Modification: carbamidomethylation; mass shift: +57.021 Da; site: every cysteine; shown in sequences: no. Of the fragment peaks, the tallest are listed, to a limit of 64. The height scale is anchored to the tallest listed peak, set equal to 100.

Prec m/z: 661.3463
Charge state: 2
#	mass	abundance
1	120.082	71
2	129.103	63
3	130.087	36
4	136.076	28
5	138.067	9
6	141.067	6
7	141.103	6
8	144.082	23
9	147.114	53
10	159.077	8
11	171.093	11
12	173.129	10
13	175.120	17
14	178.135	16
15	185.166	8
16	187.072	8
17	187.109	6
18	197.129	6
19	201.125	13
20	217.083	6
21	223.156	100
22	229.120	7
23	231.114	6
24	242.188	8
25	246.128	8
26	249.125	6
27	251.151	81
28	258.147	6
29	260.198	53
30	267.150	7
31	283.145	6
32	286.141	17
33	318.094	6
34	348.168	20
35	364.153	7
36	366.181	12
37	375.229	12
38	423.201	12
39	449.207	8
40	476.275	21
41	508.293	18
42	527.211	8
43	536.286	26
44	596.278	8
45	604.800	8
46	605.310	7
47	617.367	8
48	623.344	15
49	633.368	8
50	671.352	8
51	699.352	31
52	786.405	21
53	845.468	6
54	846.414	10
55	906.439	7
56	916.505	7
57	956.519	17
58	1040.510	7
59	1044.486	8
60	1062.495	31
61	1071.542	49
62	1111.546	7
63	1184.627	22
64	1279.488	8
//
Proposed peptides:
  HLDGLYFTDLK - toss-up
  HLDGIYFTDLK - toss-up
Interpreted peaks under the best match: a2 = 223.156 | b2 = 251.151 | imm(F) = 120.082 | y1-H2O = 129.103 | y1 = 147.114 | y2 = 260.198 | y9 = 1071.542 | y1-NH3 = 130.087 | b9 = 1062.495 | b6 = 699.352 | imm(Y) = 136.076 | b5 = 536.286 | y10 = 1184.627 | y4 = 476.275 | y6 = 786.405 | b3-H2O = 348.168 | a5 = 508.293 | internal LDG = 286.141 | y8 = 956.519 | y5 = 623.344 | internal LD-CO = 201.125 | y3 = 375.229 | b4 = 423.201 | b3 = 366.181 | b7 = 846.414 | b9-H2O = 1044.486 | y2-H2O = 242.188 | a6 = 671.352 | internal DGLY = 449.207 | internal LD = 229.120 | internal FTD = 364.153 | internal TD = 217.083 | internal FT = 249.125 | internal FT-H2O = 231.114

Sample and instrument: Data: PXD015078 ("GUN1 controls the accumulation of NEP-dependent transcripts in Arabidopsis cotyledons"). The biological source of the sample is Arabidopsis thaliana. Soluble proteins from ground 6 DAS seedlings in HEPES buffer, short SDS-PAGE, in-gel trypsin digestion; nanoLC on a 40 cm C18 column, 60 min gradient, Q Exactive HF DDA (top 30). Conditions of this sample: strain: Col-0; genotype: wild type; material: seedlings (cotyledons); treatment: lincomycin; time: 6 days after sowing; extract: soluble protein fraction. Proteolysis was carried out with trypsin.